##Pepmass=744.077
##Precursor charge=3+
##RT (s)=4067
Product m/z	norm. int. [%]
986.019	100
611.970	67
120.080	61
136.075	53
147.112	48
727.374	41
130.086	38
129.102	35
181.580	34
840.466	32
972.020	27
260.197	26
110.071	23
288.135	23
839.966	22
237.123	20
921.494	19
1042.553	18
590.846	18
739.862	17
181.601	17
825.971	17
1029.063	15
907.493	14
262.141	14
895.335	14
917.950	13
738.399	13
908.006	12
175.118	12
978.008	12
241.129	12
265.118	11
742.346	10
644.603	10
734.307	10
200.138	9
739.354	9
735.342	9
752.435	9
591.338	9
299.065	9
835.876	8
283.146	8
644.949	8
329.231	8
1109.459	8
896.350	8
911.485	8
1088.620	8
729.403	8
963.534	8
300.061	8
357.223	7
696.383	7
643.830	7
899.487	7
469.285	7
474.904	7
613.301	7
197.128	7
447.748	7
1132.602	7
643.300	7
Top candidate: RTVPTGDLALRPGTVSGYEIK (highly likely)
PTMs: none; Calculated mass: 2229.2117 Da; Intensity explained: 46%; Bond coverage: 9 of 20; Residues the ladder does not order: R1-V3, P4-D7, L10-R11, P12-G17
Peaks accounted for: y1-18 (129.102), y1-17 (130.086), imm(Y) (136.075), y1 (147.112), internal VP (197.128), b2-17 (241.129), y2 (260.197), a3 (329.231), b3 (357.223), b11(2+) (590.846), b7 (727.374), parent-17(3+) (738.399), y14(2+) (752.435), b17(2+) (839.966), b8 (840.466), b9 (911.485), b18(2+) (921.494), b19(2+) (986.019), y20-17(2+) (1029.063), b20(2+) (1042.553)

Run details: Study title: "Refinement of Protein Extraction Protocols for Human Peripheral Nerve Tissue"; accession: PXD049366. Species: Homo sapiens. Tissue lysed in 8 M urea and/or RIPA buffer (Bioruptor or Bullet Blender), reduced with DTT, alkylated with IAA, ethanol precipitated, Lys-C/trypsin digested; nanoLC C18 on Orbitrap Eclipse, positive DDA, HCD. The sample: material: sural nerve tissue, fresh frozen; extract: RIPA buffer, Bullet Blender. The proteins underwent trypsin digestion. Measured on Orbitrap Eclipse (HCD).